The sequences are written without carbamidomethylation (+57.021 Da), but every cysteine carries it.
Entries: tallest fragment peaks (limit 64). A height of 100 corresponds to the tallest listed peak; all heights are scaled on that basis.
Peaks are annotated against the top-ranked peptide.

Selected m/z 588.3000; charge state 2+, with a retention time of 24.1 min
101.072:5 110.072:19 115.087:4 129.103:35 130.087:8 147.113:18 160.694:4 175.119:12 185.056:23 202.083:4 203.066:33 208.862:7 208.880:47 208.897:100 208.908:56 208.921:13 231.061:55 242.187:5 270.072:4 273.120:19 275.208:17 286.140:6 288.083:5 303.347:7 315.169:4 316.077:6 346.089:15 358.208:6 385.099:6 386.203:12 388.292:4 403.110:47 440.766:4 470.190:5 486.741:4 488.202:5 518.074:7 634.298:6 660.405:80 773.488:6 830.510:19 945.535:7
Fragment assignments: 147.113 = y1 +K, 275.208 = y2 +K, 388.292 = y3 +L, 660.405 = y6 +ASN, 773.488 = y7 +I, 830.510 = y8 +G, 945.535 = y9 +D, 231.061 = b2 +DD, 346.089 = b3 +D, 403.110 = b4 +G, 129.103 = y1-18, 130.087 = y1-17, 385.099 = b4-18, 203.066 = a2, 202.083 = int SN, 242.187 = int LK, 273.120 = int ASN, 286.140 = int DGI, 288.083 = int DDG, 315.169 = int SNL, 386.203 = int IASN
Best hit: DDDGIASNLKK - high, 99%
PTMs: none | Calculated mass: 1174.5830 Da | Precursor mass error: +2.1 ppm | Bond coverage: 7 of 10 | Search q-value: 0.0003 | Neutral mass: 1174.585 Da | Order not shown by the fragments: A6-N8

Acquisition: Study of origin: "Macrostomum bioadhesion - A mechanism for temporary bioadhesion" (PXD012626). Organism: Macrostomum lignano. Conditions of this sample: strain: DV1; material: tail tissue; extract: deglycosylated. Digestion enzyme: trypsin. MS instrument: Q Exactive | fragmentation: HCD.